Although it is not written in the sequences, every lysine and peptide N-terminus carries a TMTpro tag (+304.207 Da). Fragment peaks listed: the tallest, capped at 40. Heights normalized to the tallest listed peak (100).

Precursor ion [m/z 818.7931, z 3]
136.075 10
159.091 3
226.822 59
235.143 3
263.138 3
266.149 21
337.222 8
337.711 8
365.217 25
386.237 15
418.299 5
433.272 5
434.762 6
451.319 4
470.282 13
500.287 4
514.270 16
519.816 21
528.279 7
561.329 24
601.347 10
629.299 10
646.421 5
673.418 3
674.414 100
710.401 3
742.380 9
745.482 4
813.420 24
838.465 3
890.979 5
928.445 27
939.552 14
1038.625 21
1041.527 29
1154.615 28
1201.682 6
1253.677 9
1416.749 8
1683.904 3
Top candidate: QQLPPAVYVLIDAIDTTHR
ID confidence: near certain, 99%
Modified residues: only the fixed ones
Elemental formula: C105[13C]7H181N27[15N]2O32
Mass error: -1.2 ppm
Bond coverage: 14 of 18
Residues the ladder does not order: P5-A6, T16-R19
Peaks accounted for: 136.08 immonium Y, 235.14 int. VY-CO, 263.14 int. VY, 266.15 int. PPA, 365.22 int. PPAV, 433.27 b1, 514.27 y4, 528.28 int. PPAVY, 561.33 b2, 629.30 y5, 646.42 a3, 674.41 b3, 742.38 y6, 813.42 y7, 890.98 y16++, 928.45 y8, 939.55 b6, 1038.63 b7, 1041.53 y9, 1154.62 y10, 1201.68 b8, 1253.68 y11, 1416.75 y12, 1683.90 y15

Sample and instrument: The digesting enzyme was trypsin. Spectra from Orbitrap Fusion Lumos.